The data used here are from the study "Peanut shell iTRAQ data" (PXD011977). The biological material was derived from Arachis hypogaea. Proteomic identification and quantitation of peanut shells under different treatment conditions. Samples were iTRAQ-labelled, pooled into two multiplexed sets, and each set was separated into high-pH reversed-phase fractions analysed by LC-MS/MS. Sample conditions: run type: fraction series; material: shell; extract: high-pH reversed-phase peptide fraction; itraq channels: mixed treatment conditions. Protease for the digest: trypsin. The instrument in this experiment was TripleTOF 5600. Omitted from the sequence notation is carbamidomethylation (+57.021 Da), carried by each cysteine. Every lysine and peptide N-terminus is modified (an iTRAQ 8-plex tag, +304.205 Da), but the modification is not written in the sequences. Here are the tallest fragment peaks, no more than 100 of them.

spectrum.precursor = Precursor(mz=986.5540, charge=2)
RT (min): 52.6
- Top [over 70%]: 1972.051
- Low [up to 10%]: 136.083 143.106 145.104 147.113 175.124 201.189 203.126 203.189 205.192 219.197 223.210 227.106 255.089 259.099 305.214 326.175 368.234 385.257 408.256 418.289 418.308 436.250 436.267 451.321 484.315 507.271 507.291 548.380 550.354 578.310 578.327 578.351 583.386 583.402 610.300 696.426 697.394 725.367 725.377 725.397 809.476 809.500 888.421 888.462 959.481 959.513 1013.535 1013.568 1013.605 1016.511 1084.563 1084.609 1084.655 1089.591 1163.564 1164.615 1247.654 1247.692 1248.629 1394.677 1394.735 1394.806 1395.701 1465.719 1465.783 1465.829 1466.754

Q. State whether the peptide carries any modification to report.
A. No, none to report.

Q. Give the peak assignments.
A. 368.234 is y(3)-NH3, 385.257 is y(3), 408.256 is a(1), 436.250 is b(1), 484.315 is y(4), 507.291 is b(2), 578.327 is b(3), 583.386 is y(5), 697.394 is a(4), 725.397 is b(4), 809.476 is y(7), 888.462 is b(5), 959.481 is b(6), 1013.568 is y(9), 1016.511 is b(7), 1084.609 is y(10), 1163.564 is b(8), 1247.692 is y(11), 1394.735 is y(12), 1465.783 is y(13), 1972.051 is precursor

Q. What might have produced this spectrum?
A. MAAFYAGFPEVVPLR 99%

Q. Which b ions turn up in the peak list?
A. b1, b2, b3, b4, b5, b6, b7 and b8.